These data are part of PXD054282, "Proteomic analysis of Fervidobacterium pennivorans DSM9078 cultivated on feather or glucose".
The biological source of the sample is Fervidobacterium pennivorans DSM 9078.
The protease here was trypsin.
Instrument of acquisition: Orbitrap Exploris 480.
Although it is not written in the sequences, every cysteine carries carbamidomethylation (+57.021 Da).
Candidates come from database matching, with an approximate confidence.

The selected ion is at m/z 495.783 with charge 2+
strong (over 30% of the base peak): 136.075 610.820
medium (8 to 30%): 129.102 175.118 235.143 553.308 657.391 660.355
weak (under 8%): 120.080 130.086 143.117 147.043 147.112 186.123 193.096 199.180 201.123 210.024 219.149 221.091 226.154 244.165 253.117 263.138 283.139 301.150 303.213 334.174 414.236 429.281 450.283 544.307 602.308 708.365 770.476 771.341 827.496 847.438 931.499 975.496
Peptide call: YGILDGKPK (confident)
Molecular formula: C46H75N11O13; Calculated monoisotopic mass: 989.5546 Da; Cleavages seen: 7 of 8; Species: Fervidobacterium pennivorans; Neutral mass: 989.551 Da; Order not shown by the fragments: G6-K7
Matched peaks:
m/z 129.10: y1-H2O+
m/z 130.09: y1-NH3+
m/z 136.08: imm Y
m/z 147.11: y1+
m/z 186.12: GK internal
m/z 193.10: a2+
m/z 221.09: b2+
m/z 226.15: y2-H2O+
m/z 244.17: y2+
m/z 301.15: DGK internal
m/z 334.17: b3+
m/z 414.24: LDGK internal
m/z 429.28: y4+
m/z 544.31: y5+
m/z 657.39: y6+
m/z 770.48: y7+
m/z 827.50: y8+